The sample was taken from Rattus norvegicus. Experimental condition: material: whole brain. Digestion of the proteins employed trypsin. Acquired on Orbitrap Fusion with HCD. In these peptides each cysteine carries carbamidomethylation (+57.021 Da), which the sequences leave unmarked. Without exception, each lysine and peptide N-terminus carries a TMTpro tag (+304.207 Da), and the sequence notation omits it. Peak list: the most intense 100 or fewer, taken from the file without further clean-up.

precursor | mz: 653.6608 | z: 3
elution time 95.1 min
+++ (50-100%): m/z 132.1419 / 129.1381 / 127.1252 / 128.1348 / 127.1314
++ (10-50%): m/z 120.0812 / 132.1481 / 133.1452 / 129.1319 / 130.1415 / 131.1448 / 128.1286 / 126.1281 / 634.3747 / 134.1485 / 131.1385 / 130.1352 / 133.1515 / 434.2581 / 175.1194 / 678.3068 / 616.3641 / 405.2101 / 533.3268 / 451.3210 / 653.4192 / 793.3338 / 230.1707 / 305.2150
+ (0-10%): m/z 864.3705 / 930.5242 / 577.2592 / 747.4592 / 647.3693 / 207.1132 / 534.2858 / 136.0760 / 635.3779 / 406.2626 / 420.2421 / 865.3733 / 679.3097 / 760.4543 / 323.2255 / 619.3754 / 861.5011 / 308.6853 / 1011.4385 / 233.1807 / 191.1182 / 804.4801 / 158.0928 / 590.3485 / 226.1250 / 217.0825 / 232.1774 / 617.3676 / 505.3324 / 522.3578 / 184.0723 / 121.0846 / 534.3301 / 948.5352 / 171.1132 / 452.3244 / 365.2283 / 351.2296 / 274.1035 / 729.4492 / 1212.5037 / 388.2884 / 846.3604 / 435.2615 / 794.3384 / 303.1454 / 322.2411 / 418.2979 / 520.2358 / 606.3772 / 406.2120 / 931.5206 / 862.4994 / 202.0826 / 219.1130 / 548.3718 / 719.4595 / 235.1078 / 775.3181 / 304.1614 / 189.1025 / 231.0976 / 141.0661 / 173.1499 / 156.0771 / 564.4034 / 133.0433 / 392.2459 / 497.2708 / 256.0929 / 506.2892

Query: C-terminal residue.
Arginine, R.

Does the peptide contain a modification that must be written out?
None.

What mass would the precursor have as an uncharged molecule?
The expression (m/z − 1.00728) × 3 evaluates to 1957.961 Da.

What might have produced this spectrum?
EVTLGGSFADTGDTER
Confidence: 99%

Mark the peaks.
175.1194 (y1), 304.1614 (y2), 405.2101 (y3), 520.2358 (y4), 577.2592 (y5), 678.3068 (y6), 793.3338 (y7), 864.3705 (y8), 1011.4385 (y9), 434.2581 (b1), 533.3268 (b2), 634.3747 (b3), 747.4592 (b4), 804.4801 (b5), 861.5011 (b6), 948.5352 (b7), 158.0928 (y1-NH3), 775.3181 (y7-H2O), 846.3604 (y8-H2O), 616.3641 (b3-H2O), 729.4492 (b4-H2O), 930.5242 (b7-H2O), 406.2626 (a1), 505.3324 (a2), 606.3772 (a3), 719.4595 (a4), 171.1132 (int(LG)), 184.0723 (int(GGS-H2O)), 191.1182 (int(FA-CO)), 202.0826 (int(GGS)), 207.1132 (int(SF-CO)), 217.0825 (int(DT)), 219.1130 (int(FA)), 231.0976 (int(TE)), 235.1078 (int(SF)), 256.0929 (int(DTG-H2O)), 274.1035 (int(DTG)), 120.0812 (immonium F), 305.2150 (intact tag), 126.1281 (reporter), 127.1252 (reporter), 127.1314 (reporter), 128.1286 (reporter), 128.1348 (reporter), 129.1319 (reporter), 129.1381 (reporter), 130.1352 (reporter), 130.1415 (reporter), 131.1385 (reporter), 131.1448 (reporter), 132.1419 (reporter), 132.1481 (reporter), 133.1452 (reporter), 133.1515 (reporter), 134.1485 (reporter), 121.0846 (immonium F isotope), 406.2120 (y3 isotope), 435.2615 (b1 isotope), 534.3301 (b2 isotope), 617.3676 (b3-H2O isotope), 635.3779 (b3 isotope), 679.3097 (y6 isotope), 794.3384 (y7 isotope), 862.4994 (b6 isotope), 865.3733 (y8 isotope), 931.5206 (b7-H2O isotope)

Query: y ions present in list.
y1, y2, y3, y4, y5, y6, y7, y8 and y9.

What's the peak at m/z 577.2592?
The identity of the m/z 577.2592 peak is y5: the last 5 residues (GDTER), charge 1+.

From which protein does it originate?
Aftiphilin (Aftph, A0A8I5ZX25), residues 279 to 294 (not unique: other genes encoding it, 2).

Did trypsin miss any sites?
Count: 0.